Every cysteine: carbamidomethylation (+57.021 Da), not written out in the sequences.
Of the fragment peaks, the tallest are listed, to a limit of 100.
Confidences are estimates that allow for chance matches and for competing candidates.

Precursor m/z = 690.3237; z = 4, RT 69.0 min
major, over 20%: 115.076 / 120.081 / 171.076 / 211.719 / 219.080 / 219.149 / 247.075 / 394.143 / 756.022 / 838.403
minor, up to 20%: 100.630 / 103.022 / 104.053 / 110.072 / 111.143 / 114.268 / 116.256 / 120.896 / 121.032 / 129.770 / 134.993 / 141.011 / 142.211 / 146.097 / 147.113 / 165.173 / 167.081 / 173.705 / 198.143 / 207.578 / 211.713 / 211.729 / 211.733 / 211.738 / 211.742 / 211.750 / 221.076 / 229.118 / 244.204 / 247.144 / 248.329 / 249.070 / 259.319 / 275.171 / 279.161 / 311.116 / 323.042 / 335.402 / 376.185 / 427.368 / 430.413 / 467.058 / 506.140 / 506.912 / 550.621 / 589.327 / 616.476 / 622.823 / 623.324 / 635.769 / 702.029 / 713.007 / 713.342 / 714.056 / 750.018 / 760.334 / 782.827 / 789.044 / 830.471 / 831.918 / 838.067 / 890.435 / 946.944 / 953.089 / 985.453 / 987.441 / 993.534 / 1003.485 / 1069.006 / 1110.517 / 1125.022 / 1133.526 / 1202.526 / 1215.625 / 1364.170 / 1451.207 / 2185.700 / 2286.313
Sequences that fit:
#1 DMFVEMLDDFRDNHYQINSIQK	0.99
Molecular formula: C120H180N32O39S2
Precursor error: +4.7 ppm
Matched intensity: 52%
Stretches of unproven order: D1-M2, F10-D12, N13-H14, Q16-I17, N18-I20
Peaks accounted for:
  219.080 a2
  247.075 b2
  120.081 F immonium
  219.149 internal FV-28
  838.403 y20^3+i
  394.143 b3
  756.022 y18^3
  789.044 y19^3
  1003.485 y16^2
  1133.526 y18^2
  110.072 H immonium
  1069.006 y17^2
  946.944 y15^2
  838.067 y20^3
  147.113 y1
  993.534 y8
  229.118 internal VE
  623.324 y10^2+i
  622.823 y10^2
  830.471 y7
  831.918 y13^2
  1125.022 y18-17^2
  589.327 y5
  713.007 y17^3
  376.185 internal FVE
  104.053 M immonium
  247.144 internal FV
  275.171 y2

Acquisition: The sample is from Homo sapiens. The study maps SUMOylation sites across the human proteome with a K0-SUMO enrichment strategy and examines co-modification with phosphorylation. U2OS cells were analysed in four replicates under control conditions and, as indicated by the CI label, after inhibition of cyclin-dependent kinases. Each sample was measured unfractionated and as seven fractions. Sample conditions: strain: U2OS; material: cells; extract: SUMO-modified peptides enriched; method: Q Exactive HF, fractionated; fraction: fraction 4. Digestion of the proteins employed trypsin. Fragmented using HCD.